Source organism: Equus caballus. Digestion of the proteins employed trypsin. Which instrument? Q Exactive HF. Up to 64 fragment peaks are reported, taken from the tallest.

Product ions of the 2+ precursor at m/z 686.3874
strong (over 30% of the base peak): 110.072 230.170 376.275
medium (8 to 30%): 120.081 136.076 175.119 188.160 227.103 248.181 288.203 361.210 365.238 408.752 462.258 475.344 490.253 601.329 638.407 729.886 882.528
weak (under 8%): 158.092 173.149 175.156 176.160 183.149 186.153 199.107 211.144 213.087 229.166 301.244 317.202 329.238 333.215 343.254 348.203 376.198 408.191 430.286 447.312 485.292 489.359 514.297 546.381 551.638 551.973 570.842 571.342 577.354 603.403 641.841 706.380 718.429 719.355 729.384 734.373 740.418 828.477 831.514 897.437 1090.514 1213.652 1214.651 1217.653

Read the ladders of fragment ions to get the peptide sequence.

The precursor is at m/z 686.3874, its charge is 2+, and its neutral mass is 1370.760 Da.

Starting from water plus a proton (19.018), the y series reads from the C-terminus:
y1 376.275: +357.257 = K(+229.16)
y2 475.344: +99.069 = V
y3 638.407: +163.063 = Y
y5 882.528: +244.121 = a gap, perhaps F + P, or L/I + M
Step from the final y ion to the whole peptide (MH+): 489.24 = a gap, perhaps E + M, after taking off the terminal +229.16

The b ions, taken from the N-terminus, build up from a proton (1.007):
b1 361.210: +360.203 = M with the terminal +229.16
b2 490.253: +129.043 = E
b4 734.373: +244.120 = a gap, perhaps F + P, or L/I + M
b5 897.437: +163.064 = Y
Step from the final b ion to the whole peptide (MH+ - H2O): 456.32 = a gap, perhaps K(+229.16) + V

So far the sequence reads (+229.16)-ME<244.120>YVK(+229.16), with masses in place of the unread parts.

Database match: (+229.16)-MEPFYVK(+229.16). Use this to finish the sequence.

PF weighs 244.121, for the gap of 244.120.
The peptide's calculated mass is 1370.767 Da.

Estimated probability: 99%
Annotation: y1 = 376.275, y2 = 475.344, y3 = 638.407, y5 = 882.528, b1 = 361.210, b2 = 490.253, b4 = 734.373, b5 = 897.437, a1 = 333.215, a2 = 462.258, a4 = 706.380, internal-PFY = 408.191, imm F = 120.081, imm Y = 136.076, whole tag = 230.170